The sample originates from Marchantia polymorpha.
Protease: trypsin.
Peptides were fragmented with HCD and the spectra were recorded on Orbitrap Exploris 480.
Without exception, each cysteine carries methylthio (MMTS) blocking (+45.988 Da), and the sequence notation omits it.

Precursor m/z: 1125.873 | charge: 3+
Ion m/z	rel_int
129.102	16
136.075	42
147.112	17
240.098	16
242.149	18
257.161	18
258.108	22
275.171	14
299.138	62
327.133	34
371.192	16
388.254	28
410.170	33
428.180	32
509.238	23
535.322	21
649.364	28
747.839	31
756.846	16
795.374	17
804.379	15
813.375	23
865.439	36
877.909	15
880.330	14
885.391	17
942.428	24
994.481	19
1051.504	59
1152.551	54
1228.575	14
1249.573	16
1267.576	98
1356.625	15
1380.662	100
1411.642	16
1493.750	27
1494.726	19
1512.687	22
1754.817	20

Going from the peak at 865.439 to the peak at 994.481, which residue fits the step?
Delta = 129.042; match: glutamate (E) (residue mass 129.043).

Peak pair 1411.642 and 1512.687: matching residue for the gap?
The residue matching the gap of 101.045 is threonine (T), residue mass 101.048.

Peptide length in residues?
29 residues in total.

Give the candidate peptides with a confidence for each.
* YYTVTGQKPDEETLEQIIDTGESENFLQK [99%]

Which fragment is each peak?
y1-H2O+: 129.10
imm. Y: 136.08
y1+: 147.11
int EQ-H2O: 240.10
int QI: 242.15
y2-H2O+: 257.16
int EQ: 258.11
y2+: 275.17
a2+: 299.14
b2+: 327.13
int LEQ: 371.19
y3+: 388.25
b3-H2O+: 410.17
b3+: 428.18
b4-H2O+: 509.24
y4+: 535.32
y5+: 649.36
b13-H2O++: 747.84
b13++: 756.85
b14-H2O++: 804.38
b7+: 813.38
y7+: 865.44
b15++: 877.91
y8+: 994.48
y9+: 1051.50
y10+: 1152.55
y11-H2O+: 1249.57
y11+: 1267.58
y12+: 1380.66
b12+: 1411.64
y13+: 1493.75
b13+: 1512.69
b15+: 1754.82

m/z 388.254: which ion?
The ion y3+ accounts for m/z 388.254: the last 3 residues (LQK), charge 1+.

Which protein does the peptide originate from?
t-SNARE coiled-coil homology domain-containing protein (Mp_6g00050, A0AAF6BLX3), residues 167 to 195 (other genes whose proteins hold it: 1).

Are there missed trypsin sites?
No missed sites.